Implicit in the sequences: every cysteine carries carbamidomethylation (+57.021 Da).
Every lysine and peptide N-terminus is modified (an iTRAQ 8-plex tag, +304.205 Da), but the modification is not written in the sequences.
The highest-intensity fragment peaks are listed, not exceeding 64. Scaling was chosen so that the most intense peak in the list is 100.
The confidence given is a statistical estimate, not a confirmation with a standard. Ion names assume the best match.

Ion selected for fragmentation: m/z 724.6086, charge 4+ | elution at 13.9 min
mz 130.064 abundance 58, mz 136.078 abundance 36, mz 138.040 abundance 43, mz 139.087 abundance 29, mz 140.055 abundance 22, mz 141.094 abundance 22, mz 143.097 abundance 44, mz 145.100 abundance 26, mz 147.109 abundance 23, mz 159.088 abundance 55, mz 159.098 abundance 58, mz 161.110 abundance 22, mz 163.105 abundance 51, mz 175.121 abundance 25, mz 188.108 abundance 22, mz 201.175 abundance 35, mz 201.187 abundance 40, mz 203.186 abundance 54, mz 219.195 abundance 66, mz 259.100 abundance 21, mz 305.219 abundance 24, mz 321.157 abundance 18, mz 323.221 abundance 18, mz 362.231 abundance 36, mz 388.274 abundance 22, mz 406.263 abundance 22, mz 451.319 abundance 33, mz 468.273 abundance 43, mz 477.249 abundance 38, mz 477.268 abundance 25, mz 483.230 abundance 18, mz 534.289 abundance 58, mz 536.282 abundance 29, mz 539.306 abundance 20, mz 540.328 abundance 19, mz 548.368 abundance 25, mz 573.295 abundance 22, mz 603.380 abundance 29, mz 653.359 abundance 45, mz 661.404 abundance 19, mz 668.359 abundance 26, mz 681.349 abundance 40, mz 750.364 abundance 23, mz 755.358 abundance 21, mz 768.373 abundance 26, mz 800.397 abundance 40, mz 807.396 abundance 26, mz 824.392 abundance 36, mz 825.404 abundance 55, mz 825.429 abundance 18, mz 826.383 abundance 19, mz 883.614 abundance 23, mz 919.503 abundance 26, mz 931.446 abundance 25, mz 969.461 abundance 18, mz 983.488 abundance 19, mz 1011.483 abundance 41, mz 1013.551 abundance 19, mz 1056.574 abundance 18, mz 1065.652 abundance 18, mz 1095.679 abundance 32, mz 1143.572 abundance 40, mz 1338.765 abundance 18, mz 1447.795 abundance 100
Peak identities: 451.32 (y1 +K) | 883.61 (y2 +K) | 1095.68 (y4 +PD) | 1338.77 (y6 +DQ) | 362.23 (b1 +G) | 477.27 (b2 +D) | 534.29 (b3 +G) | 681.35 (b4 +F) | 768.37 (b5 +S) | 825.40 (b6 +G) | 1011.48 (b7 +W) | 603.38 (y5-H2O++) | 750.36 (b5-H2O) | 807.40 (b6-H2O) | 653.36 (a4) | 983.49 (a7)
Suggested sequence: GDGFSGWSDSDAADQPDKK 99%
Modifications: only the fixed ones
Calculated mass: 2894.4451 Da
Precursor error: -13.7 ppm
Matched intensity: 26%
Backbone bonds with an ion: 11 of 18
Residues the ladder does not order: S8-A13, D14-Q15, P16-D17

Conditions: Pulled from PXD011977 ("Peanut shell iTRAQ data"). Taxonomy: Arachis hypogaea. The protein sample was treated with trypsin for digestion. Data acquired on TripleTOF 5600.